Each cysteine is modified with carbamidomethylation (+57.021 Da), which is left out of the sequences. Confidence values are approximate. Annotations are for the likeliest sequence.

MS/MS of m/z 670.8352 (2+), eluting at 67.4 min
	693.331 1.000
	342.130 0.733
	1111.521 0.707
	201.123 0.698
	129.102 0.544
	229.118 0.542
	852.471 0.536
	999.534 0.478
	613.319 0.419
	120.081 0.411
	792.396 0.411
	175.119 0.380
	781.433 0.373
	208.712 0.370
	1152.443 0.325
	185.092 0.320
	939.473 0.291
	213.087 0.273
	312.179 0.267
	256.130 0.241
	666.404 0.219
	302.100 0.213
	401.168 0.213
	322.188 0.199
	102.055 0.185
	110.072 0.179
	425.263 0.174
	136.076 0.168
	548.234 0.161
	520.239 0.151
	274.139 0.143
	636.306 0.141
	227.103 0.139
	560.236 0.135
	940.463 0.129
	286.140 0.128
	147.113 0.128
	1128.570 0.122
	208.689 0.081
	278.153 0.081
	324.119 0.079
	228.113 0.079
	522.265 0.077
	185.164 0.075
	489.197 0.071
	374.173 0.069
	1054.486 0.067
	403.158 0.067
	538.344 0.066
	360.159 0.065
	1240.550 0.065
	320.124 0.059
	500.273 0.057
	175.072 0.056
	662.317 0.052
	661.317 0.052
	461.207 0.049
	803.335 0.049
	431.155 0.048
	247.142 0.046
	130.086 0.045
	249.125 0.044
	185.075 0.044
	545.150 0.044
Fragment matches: 175.119 = y1; 312.179 = y2; 425.263 = y3; 538.344 = y4; 666.404 = y5; 781.433 = y6; 852.471 = y7; 999.534 = y8; 500.273 = y8^2; 1128.570 = y9; 613.319 = y10^2; 213.087 = b2; 342.130 = b3; 489.197 = b4; 560.236 = b5; 324.119 = b3-H2O; 185.092 = a2; 461.207 = a4; 662.317 = precursor-NH3^2; 374.173 = internal PEF; 102.055 = immonium E; 110.072 = immonium H; 120.081 = immonium F
Leading candidate: DPEFADQLIHR (prob. 0.99)
PTMs: none
Elemental formula: C59H89N17O19
Mass error: +2.8 ppm
Bonds covered: 10 of 10
Observed mass: 1339.656 Da
Likely also present: VEGDFVGNAEFR, 2+, precursor 670.32. Ions: 229.118 = b2; 286.140 = b3; 322.188 = y2; 401.168 = b4; 522.265 = y4; 548.234 = b5; 636.306 = y5; 693.331 = y6; 792.396 = y7; 939.473 = y8; 1111.521 = y10

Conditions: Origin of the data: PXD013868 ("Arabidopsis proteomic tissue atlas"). The sample derives from Arabidopsis thaliana. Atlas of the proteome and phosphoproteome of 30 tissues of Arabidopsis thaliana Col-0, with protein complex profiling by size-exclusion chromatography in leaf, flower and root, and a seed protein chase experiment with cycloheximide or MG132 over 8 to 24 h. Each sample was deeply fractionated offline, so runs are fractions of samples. Enzyme used for proteolysis: trypsin. These are HCD spectra acquired on Q Exactive HF.